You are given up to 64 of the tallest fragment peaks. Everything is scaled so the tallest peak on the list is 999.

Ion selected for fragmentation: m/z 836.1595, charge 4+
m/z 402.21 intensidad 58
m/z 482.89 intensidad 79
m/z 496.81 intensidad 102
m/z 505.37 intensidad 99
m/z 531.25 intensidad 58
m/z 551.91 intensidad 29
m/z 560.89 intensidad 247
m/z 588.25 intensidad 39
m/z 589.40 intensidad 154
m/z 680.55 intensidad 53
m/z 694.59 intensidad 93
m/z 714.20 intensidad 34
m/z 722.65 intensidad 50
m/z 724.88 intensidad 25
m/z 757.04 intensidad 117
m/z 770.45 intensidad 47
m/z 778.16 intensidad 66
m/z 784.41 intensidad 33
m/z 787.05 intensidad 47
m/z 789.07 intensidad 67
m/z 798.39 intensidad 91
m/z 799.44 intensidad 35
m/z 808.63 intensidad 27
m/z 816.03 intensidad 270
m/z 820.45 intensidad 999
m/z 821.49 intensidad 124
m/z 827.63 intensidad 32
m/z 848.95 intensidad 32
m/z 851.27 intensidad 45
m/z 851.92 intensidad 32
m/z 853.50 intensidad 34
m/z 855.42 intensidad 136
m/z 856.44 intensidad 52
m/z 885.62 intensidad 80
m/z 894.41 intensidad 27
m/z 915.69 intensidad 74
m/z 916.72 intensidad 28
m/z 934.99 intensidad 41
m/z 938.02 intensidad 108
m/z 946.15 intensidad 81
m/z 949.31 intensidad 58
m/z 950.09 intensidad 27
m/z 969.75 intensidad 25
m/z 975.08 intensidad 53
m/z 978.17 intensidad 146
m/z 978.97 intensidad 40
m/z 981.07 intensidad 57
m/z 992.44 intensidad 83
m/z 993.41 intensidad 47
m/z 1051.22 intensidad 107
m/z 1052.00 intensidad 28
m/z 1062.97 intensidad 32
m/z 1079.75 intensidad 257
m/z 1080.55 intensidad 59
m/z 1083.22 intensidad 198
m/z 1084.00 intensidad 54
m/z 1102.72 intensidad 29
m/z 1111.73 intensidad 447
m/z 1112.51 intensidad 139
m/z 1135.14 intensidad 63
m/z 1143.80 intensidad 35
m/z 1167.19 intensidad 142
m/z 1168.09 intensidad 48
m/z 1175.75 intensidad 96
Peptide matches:
* (+229.16)-GDEGPIGHQGPIGQEGAP(+15.99)GRP(+15.99)GSP(+15.99)GLP(+15.99)GMP(+15.99)GR - low, 50%
* (+229.16)-GDEGPIGHQGPIGQEGAP(+15.99)GRP(+15.99)GSP(+15.99)GLP(+15.99)GM(+15.99)PGR - very low, 10%
* (+229.16)-GDEGPIGHQGPIGQEGAP(+15.99)GRP(+15.99)GSP(+15.99)GLPGM(+15.99)P(+15.99)GR - very low, 10%
Precursor neutral mass: 3340.609 Da
Peak annotations under the best match: 402.21 b_2, 496.81 b_8++, 531.25 b_3, 560.89 b_9++, 588.25 b_4, 589.40 b_10++, 694.59 b_12++, 757.04 y_15++ or b_21+++, 798.39 b_6, 799.44 b_6 iso1, 820.45 y_17++, 855.42 b_7, 856.44 b_7 iso1, 885.62 y_18++, 938.02 y_29+++, 978.17 y_20++, 992.44 b_8, 993.41 b_8 iso1, 1083.22 y_22++, 1111.73 y_23++, 1135.14 b_21++, 1175.75 y_24++

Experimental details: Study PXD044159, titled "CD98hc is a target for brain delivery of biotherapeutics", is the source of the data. The sample material stems from Homo sapiens. Brain capillaries lysed in DDM buffer, sonicated, reduced/alkylated, TCA-precipitated, LysC/trypsin digested, TMT 10-plex labelled, pooled, high-pH reversed-phase fractionated into 8 fractions; LC-MS2/MS3 on Orbitrap Fusion. Digest: trypsin. The fragmentation method was CID, and the measurements were made on Orbitrap Fusion. Fragment tolerance: 0.5 m/z.